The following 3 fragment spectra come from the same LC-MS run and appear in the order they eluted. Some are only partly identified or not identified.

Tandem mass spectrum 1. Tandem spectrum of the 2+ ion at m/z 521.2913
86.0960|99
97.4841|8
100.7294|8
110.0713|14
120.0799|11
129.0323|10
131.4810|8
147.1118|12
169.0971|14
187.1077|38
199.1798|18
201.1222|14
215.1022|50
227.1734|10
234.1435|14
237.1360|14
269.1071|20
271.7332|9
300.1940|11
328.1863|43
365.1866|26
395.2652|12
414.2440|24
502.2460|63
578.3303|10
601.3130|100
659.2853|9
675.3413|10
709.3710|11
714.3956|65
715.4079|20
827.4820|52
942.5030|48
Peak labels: no ion series assigned
Top hit: unidentified
Precursor neutral mass: 1040.568 Da

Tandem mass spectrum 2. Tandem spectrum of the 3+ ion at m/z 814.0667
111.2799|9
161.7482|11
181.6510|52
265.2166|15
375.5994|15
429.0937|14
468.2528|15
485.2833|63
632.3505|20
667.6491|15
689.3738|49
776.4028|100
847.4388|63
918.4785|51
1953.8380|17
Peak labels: no ion series assigned
Top hit: no reliable match
Precursor neutral mass: 2439.178 Da

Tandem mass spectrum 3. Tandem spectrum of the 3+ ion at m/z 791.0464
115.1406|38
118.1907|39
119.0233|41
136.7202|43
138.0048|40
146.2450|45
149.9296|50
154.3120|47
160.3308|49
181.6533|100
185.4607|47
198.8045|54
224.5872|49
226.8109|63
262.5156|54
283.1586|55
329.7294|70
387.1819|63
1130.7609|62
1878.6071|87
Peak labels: no ion series assigned
Top hit: no reliable match
Precursor neutral mass: 2370.117 Da

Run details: The specimen is from Arabidopsis thaliana. GFP-Trap immunoprecipitation followed by mass spectrometry was used to identify proteins interacting with the GYF1 protein, which regulates FLC mRNA decay and translation and thereby flowering time in Arabidopsis. One-week-old gyf-1 seedlings complemented with pGYF1-GYF1-GFP were compared with wild-type seedlings lacking the GFP fusion, which served as a background control. Sample details: material: seedlings; time: 1 week old; genotype: gyf-1 complemented with pGYF1-GYF1-GFP; treatment: GFP-Trap pull-down; extract: GFP-Trap immunoprecipitate, on-bead digest. The peptides come from proteins digested with trypsin. Peptides were fragmented with HCD and the spectra were recorded on Orbitrap Eclipse.